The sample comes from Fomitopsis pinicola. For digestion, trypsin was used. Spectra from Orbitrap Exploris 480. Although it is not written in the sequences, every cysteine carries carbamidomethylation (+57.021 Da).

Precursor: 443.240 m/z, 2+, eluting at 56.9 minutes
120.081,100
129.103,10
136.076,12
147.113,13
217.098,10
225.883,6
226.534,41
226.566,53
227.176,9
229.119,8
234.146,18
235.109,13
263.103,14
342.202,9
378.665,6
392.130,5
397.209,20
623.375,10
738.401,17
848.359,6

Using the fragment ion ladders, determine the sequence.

Precursor m/z 443.240 at 2+ works out to 884.465 Da neutral mass.

y series | from C-terminus | start H2O + H+ (19.018):
y1 147.113: +128.095 = K
y2 234.146: +87.033 = S
y3 397.209: +163.063 = Y
y5 623.375: +226.166 = tentatively L/I + L/I
y6 738.401: +115.026 = D
Beyond the last y ion, up to the whole peptide (MH+): 147.07 = F

Sequence with mass gaps: FD(226.166 Da)YSK.

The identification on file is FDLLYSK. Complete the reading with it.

Gap 226.166 -> LL (226.168)
Peptide mass: 884.464 Da (calculated).

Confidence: 0.99
Assigned peaks:
| m/z | ion |
|---|---|
| 120.081 | Imm-F |
| 129.103 | y1-H2O |
| 136.076 | Imm-Y |
| 147.113 | y1 |
| 227.176 | int. LL |
| 229.119 | int. DL |
| 234.146 | y2 |
| 235.109 | a2 |
| 263.103 | b2 |
| 342.202 | int. DLL |
| 397.209 | y3 |
| 623.375 | y5 |
| 738.401 | y6 |